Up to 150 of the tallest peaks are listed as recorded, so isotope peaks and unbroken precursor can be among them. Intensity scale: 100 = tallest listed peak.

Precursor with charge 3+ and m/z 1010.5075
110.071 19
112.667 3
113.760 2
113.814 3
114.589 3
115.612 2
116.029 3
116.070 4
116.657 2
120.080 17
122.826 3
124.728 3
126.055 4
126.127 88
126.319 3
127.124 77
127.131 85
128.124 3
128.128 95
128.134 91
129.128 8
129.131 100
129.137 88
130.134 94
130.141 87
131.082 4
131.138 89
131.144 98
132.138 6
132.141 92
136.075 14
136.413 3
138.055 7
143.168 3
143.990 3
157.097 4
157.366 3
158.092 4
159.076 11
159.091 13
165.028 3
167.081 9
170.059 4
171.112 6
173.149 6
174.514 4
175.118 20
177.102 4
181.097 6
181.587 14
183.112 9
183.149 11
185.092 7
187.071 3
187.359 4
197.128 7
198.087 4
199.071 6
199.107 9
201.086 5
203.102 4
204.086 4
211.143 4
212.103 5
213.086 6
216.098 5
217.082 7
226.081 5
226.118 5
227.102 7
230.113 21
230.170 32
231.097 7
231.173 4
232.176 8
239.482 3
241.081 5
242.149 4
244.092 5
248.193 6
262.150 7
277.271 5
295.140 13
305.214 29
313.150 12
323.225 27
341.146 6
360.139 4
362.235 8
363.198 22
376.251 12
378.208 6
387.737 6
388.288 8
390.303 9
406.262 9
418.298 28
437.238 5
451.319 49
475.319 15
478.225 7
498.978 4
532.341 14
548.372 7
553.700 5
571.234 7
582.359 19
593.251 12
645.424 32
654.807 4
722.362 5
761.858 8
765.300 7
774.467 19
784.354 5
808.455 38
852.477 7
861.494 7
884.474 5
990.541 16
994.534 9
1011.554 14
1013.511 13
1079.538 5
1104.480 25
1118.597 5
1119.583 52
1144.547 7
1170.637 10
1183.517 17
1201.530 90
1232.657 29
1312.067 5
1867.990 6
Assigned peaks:
129.131,reporter ion
131.144,reporter ion
128.128,reporter ion
130.134,reporter ion
132.141,reporter ion
128.134,reporter ion
131.138,reporter ion
126.127,reporter ion
129.137,reporter ion
130.141,reporter ion
127.131,reporter ion
127.124,reporter ion
1119.583,b8
451.319,y1
808.455,y4
645.424,b4
305.214,tag ion
1232.657,b9
582.359,y2
774.467,b5
990.541,b7
475.319,b2
532.341,b3
295.140,PSQ-H2O internal
159.091,immonium W
313.150,PSQ internal
994.534,y5
362.235,b1
129.128,reporter ion
861.494,b6
132.138,reporter ion
128.124,reporter ion
Possible sequences:
1) (+304.21)-GLGLESEELPSQMSSADWPEMK(+304.21) (99%)
PTMs: a TMTpro tag on the N-terminus and a TMTpro tag on K22 | Intensity explained: 63% | Protein match: Alpha-methylacyl-CoA racemase (Amacr, O09174) | Location: 246-267 | Protein's organism: Mus musculus | Precursor neutral mass: 3028.501 Da

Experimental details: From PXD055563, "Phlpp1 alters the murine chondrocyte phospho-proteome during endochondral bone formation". The specimen is from Mus musculus. Recorded for this sample: material: chondrocytes; extract: total protein (unenriched); fraction: 09. Proteins were digested with trypsin. Spectra were acquired on Orbitrap Fusion Lumos.